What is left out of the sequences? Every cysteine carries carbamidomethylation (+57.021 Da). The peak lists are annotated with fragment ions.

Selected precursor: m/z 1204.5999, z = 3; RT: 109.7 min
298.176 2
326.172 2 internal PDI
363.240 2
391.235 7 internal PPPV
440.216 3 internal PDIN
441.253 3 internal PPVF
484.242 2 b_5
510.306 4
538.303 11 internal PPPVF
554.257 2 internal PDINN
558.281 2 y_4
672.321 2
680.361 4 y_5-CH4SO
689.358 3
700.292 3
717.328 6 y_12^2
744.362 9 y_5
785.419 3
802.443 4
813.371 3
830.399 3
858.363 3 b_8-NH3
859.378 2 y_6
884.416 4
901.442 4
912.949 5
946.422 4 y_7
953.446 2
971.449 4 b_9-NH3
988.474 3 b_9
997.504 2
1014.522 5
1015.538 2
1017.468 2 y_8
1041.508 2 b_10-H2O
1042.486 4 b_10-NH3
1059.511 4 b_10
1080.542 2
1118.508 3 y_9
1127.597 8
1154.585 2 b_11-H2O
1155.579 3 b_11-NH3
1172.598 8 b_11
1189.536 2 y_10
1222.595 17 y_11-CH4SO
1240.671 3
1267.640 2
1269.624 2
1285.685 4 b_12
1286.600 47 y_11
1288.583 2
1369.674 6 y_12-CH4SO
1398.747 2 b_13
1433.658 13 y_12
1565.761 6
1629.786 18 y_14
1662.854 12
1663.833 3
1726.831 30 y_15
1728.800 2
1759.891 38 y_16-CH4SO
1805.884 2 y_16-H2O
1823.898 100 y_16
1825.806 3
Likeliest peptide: ASPDINNYLALIISSSEPPPVFPATASDWHM[Oxidation]VR
Est. probability: 0.99
Mods: oxidation on M31
Molecular formula: C163H247N41O50S
Monoisotopic mass: 3610.7766 Da
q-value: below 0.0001
Species: Sordaria macrospora
Order not fixed by the main ion series: A1-I5, N6-L9, S14-E17, P20-V21, H30-R33

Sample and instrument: Source organism: Sordaria macrospora. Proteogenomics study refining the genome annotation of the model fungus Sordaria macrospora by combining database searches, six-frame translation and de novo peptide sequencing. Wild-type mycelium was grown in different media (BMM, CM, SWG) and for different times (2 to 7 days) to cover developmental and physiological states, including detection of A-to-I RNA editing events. Sample details: strain: R19027 (wild type); genotype: wild type; genome: PRJNA391581; material: mycelium; time: 7 days; medium: BMM liquid medium; method: trypsin digestion, pH 8. Digested with trypsin.